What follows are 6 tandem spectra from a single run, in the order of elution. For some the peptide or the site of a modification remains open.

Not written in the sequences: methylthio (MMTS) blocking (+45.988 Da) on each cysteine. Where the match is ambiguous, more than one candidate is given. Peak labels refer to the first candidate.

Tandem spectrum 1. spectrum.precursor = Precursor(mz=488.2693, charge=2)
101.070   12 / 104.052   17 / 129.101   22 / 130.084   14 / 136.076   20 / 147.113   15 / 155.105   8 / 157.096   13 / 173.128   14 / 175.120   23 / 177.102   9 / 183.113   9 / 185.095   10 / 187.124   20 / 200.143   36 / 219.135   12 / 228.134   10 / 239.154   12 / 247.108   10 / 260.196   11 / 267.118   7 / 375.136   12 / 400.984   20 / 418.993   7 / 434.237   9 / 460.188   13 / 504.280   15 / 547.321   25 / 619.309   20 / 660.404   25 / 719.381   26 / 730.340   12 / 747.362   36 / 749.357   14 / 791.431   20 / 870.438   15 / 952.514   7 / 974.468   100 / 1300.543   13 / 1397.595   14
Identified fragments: 104.05 -> immonium M, 157.10 -> a2, 175.12 -> y1, 185.10 -> b2, 434.24 -> y4, 547.32 -> y5, 660.40 -> y6, 791.43 -> y7
Possible peptides: {"SPMLLATSR": 0.85}
Calculated monoisotopic mass: 974.5219 Da; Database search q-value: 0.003; From protein: Hemopexin (EOD39_8462, A0A662YXL0)

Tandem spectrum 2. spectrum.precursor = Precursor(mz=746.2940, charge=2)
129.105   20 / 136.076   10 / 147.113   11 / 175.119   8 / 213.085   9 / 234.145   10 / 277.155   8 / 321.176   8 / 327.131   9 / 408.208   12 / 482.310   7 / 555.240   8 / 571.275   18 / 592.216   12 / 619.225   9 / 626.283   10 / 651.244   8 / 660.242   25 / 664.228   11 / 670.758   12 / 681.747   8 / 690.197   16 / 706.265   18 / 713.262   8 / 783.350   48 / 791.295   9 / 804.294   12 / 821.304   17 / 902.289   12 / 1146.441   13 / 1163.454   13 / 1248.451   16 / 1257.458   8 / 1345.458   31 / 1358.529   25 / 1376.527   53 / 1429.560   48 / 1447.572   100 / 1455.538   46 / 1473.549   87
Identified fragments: none made
Possible peptides: none found

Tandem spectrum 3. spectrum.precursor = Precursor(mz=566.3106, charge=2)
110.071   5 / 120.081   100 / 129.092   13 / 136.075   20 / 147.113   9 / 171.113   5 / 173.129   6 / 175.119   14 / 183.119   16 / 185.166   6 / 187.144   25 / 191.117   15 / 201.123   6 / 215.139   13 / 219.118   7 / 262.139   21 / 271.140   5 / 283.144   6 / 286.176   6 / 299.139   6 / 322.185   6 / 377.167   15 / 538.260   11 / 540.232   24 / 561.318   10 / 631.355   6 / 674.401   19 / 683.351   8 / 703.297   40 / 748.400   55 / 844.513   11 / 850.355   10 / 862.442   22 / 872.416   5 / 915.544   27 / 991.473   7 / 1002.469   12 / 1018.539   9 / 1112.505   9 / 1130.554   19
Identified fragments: 120.08 -> immonium F, 171.11 -> b2, 175.12 -> y1, 271.14 -> int. GVN, 322.19 -> y2, 538.26 -> y4, 748.40 -> y6, 862.44 -> y7, 1018.54 -> y9
Possible peptides: {"LGVNPLSEFR": 0.95}
Calculated monoisotopic mass: 1130.6084 Da; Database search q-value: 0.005

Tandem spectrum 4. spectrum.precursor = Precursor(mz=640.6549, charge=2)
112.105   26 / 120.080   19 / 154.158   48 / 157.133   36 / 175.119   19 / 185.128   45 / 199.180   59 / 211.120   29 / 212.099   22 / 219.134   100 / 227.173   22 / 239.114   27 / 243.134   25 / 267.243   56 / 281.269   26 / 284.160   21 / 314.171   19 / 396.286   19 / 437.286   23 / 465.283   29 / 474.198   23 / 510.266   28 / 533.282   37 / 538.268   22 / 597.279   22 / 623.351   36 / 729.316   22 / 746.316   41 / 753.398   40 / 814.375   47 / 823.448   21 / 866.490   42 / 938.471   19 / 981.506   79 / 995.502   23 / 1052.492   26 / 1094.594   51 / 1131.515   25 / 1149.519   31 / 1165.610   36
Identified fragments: none made
Possible peptides: unassigned

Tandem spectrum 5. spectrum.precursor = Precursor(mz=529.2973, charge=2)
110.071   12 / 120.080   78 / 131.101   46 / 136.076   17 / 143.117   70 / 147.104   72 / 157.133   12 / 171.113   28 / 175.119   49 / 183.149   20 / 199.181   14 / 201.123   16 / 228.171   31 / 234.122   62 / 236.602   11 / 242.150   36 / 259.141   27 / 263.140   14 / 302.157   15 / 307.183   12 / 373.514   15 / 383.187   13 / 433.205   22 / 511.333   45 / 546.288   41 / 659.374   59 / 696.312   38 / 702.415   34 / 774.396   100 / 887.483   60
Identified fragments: 143.12 -> a2, 171.11 -> b2, 175.12 -> y1, 433.21 -> y3, 546.29 -> y4, 659.37 -> y5, 774.40 -> y6, 887.48 -> y7
Possible peptides: {"GIIDLIEER": 0.98}
Calculated monoisotopic mass: 1056.5815 Da; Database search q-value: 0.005

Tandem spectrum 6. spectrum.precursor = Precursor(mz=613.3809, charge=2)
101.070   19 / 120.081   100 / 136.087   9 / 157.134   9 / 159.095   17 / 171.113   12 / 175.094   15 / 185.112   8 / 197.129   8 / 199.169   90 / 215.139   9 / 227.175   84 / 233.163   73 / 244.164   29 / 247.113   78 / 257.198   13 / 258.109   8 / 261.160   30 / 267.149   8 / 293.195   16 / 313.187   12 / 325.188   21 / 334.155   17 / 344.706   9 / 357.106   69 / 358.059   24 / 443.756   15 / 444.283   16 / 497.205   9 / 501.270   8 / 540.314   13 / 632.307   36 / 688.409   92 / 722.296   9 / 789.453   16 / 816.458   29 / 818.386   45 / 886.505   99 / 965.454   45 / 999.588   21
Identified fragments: 120.08 -> immonium F, 227.18 -> b2, 344.71 -> y6^2, 443.76 -> y8^2, 444.28 -> y4, 688.41 -> y6, 789.45 -> y7, 886.51 -> y8, 999.59 -> y9
Possible peptides: {"LLLPTPFSPLK": 0.85}
Calculated monoisotopic mass: 1224.7482 Da; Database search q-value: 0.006; From protein: NIPSNAP domain-containing protein (AOXY_G352, A0AAD8GJT1)

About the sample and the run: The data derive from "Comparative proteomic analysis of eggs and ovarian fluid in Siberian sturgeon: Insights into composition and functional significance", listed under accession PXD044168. Derived from Acipenser baerii. Proteolytic enzyme: trypsin. For these measurements the instrument was Orbitrap Exploris 480.